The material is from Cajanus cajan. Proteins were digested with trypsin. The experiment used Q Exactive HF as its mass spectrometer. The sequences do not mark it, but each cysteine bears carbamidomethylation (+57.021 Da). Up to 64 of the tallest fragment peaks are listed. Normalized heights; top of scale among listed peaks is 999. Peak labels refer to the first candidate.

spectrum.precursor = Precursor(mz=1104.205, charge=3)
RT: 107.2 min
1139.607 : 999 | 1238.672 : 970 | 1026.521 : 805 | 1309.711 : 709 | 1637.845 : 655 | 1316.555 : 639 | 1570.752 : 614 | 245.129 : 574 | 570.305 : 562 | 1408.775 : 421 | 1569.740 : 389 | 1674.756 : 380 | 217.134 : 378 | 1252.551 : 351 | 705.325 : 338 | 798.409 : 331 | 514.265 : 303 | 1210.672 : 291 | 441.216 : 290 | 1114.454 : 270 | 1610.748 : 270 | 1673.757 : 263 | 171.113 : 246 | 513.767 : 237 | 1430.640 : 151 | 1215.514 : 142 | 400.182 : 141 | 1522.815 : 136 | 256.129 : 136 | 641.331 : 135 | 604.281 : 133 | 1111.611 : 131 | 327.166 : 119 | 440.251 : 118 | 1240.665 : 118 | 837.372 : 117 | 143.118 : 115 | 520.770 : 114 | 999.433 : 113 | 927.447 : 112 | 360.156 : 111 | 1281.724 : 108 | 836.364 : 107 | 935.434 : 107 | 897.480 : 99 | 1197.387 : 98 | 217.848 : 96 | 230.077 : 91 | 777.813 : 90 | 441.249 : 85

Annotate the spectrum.
143.118  a2
171.113  b2
217.134  internal PF-CO
230.077  internal ND
245.129  internal PF
360.156  internal DPF
400.182  internal AVND
441.216  y3
513.767  b9²⁺
514.265  b9²⁺+i
570.305  b10²⁺
604.281  y4
641.331  y5-CH4SO
705.325  y5
798.409  b7
836.364  y6
837.372  y13²⁺
897.480  b8
935.434  y7-CH4SO
999.433  y7
1026.521  b9
1111.611  a10
1114.454  y8
1139.607  b10
1210.672  a11
1215.514  y9
1238.672  b11
1252.551  y10-CH4SO
1281.724  a12
1309.711  b12
1316.555  y10
1408.775  b13
1522.815  b14
1570.752  y26²⁺
1637.845  b15
1673.757  y13
1674.756  y13+i

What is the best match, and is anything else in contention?
VALQRDDVELVAVNDPFITTDYMTYM[+15.9949]FK, probability 0.99

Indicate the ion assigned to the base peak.
That's b10 at m/z 1139.607, in other words the first 10 residues (VALQRDDVEL), charge 1+.

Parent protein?
glyceraldehyde-3-phosphate dehydrogenase (phosphorylating) (KK1_024269, A0A151SFY0), residues 12 to 39 (other genes whose proteins hold it: 2).

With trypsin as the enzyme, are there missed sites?
1, on the C-terminal side of R5.